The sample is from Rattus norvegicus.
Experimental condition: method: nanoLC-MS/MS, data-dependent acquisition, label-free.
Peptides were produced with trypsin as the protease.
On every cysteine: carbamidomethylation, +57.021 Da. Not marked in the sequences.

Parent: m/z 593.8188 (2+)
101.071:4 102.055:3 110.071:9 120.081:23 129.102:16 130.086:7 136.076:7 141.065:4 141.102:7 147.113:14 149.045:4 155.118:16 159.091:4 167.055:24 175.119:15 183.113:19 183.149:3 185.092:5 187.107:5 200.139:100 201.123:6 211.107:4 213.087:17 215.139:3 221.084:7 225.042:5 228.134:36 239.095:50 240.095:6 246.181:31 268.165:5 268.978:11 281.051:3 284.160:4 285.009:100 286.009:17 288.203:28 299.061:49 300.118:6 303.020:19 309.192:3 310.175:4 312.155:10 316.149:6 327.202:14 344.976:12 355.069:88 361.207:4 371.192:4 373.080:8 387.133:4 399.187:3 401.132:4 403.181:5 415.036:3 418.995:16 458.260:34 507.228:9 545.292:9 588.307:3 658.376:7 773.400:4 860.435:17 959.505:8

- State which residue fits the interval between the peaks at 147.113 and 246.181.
  That is a gap of 99.068, so it matches valine (V) (residue mass 99.068).

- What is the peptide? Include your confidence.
  NLVSDLSPDVK
ID confidence: confident, 99%
Lower-ranked matches: nothing close

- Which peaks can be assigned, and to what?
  {"200.139": "a2", "228.134": "b2", "458.260": "y4", "246.181": "y2", "860.435": "y8", "129.102": "y1-H2O", "147.113": "y1", "327.202": "b3", "312.155": "internal PDV", "545.292": "y5", "959.505": "y9", "130.086": "y1-NH3", "658.376": "y6", "300.118": "internal SPD", "316.149": "internal SDL", "403.181": "internal SDLS", "361.207": "y3", "310.175": "b3-NH3", "211.107": "b2-NH3", "773.400": "y7", "399.187": "internal SPDV", "309.192": "b3-H2O"}

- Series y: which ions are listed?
  y1, y2, y3, y4, y5, y6, y7, y8 and y9.

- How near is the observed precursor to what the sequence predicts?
  Referenced to the computed m/z of 593.8193, the error is -0.9 ppm.

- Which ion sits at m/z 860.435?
  You are looking at y8 at m/z 860.435, which corresponds to the last 8 residues (SDLSPDVK), charge 1+.